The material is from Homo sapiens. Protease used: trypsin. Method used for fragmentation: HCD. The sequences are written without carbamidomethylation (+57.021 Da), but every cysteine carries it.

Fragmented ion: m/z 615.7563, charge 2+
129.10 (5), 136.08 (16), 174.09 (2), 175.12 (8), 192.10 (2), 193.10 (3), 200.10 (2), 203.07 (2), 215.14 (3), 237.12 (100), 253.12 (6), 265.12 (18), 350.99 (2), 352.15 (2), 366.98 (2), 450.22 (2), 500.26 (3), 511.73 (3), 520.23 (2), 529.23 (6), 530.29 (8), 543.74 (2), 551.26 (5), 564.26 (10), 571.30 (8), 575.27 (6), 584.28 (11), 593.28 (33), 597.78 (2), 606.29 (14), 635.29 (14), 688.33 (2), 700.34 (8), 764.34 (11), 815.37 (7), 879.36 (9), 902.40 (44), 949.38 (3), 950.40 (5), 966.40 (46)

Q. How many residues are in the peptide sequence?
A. Number of residues: 10.

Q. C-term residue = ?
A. Residue: arginine (R).

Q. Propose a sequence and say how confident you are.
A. TYSDEANQM[Oxidation]R 0.99

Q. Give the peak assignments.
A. 136.08 Y immonium, 175.12 y1, 203.07 SD internal, 237.12 a2, 265.12 b2, 352.15 b3, 450.22 y3, 500.26 y4-CH4SO, 564.26 y4, 571.30 y5-CH4SO, 635.29 y5, 700.34 y6-CH4SO, 764.34 y6, 815.37 y7-CH4SO, 879.36 y7, 902.40 y8-CH4SO, 949.38 y8-NH3, 966.40 y8

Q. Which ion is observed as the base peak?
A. Ion: a2. m/z: 237.12. Corresponds to the first 2 residues (TY), charge 1+, minus CO.

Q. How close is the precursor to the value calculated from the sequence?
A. Since the calculated m/z is 615.7564, the error works out to -0.2 ppm.